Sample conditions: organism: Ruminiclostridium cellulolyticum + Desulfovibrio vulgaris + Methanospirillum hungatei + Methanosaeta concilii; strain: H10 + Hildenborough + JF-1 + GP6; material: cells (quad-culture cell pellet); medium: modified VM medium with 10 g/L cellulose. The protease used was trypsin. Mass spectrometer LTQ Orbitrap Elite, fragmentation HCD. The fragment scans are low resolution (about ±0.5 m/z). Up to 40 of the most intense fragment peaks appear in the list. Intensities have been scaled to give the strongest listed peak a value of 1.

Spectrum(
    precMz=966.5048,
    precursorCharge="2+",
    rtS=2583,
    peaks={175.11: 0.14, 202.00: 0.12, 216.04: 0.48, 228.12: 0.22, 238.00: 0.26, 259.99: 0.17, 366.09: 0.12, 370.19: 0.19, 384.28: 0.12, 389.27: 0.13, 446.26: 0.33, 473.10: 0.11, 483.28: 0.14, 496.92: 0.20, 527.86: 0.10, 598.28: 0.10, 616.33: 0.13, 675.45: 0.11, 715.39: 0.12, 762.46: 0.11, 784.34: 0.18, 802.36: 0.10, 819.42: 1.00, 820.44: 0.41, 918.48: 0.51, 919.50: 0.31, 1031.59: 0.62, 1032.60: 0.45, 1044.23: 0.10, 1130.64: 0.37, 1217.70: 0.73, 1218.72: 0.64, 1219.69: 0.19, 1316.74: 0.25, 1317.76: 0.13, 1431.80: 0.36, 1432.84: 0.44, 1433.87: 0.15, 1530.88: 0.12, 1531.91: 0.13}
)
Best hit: INSSVDVSVLVGSNDGLTR (prob. 0.99)
Mass error: -0.5 ppm
Bond coverage: 14 of 18
Explained peaks: y1 (175.11), b2 (228.12), b4-18 (384.28), y3 (389.27), y4 (446.26), b5-18 (483.28), b6-18 (598.28), b6 (616.33), y6 (675.45), b7 (715.39), y7 (762.46), b8-18 (784.34), b8 or y8-17 (802.36), y8 (819.42), y8+i (820.44), y9 (918.48), y9+i (919.50), y10 (1031.59), y10+i (1032.60), y11 (1130.64), y12 (1217.70), y12+i (1218.72), y13 (1316.74), y13+i (1317.76), y14 (1431.80), y15 (1530.88), y15+i (1531.91)